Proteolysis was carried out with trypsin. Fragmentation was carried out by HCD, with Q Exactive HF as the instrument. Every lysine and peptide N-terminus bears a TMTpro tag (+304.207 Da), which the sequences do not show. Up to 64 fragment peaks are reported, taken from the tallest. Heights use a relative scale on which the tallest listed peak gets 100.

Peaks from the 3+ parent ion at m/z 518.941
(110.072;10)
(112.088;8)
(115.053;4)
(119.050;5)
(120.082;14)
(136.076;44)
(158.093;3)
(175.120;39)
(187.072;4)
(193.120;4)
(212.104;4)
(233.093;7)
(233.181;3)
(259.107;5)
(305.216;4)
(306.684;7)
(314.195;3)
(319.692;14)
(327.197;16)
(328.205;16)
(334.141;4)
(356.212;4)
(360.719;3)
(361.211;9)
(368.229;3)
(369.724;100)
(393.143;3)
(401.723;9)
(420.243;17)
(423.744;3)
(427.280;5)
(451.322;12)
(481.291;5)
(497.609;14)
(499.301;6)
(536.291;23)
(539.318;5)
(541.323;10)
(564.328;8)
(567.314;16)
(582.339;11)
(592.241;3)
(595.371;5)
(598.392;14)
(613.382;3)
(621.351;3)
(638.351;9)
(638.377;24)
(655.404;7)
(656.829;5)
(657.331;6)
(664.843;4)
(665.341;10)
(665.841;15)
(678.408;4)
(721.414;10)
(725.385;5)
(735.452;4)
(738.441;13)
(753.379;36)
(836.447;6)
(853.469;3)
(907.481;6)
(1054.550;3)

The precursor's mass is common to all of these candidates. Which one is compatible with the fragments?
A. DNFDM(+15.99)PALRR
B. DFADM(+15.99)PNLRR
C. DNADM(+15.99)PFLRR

Choose B, DFADM(+15.99)PNLRR.

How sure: 0.99
Fragment ions:
y6-64^2: 369.724
y1: 175.120
b4: 753.379
y5-17: 638.377
b1: 420.243
b2: 567.314
y5^2: 328.205
immonium F: 120.082
y5-17^2: 319.692
parent-64^3: 497.609
y6-64: 738.441
y4-17: 541.323
y6^2: 401.723
b3: 638.351
immonium R-17: 112.088
y5: 655.404
a2: 539.318
y3-17: 427.280
internal-PNLR: 481.291
a4: 725.385
intact tag: 305.216
internal-FAD: 334.141
y7-64: 853.469
y2-17: 314.195
y1-17: 158.093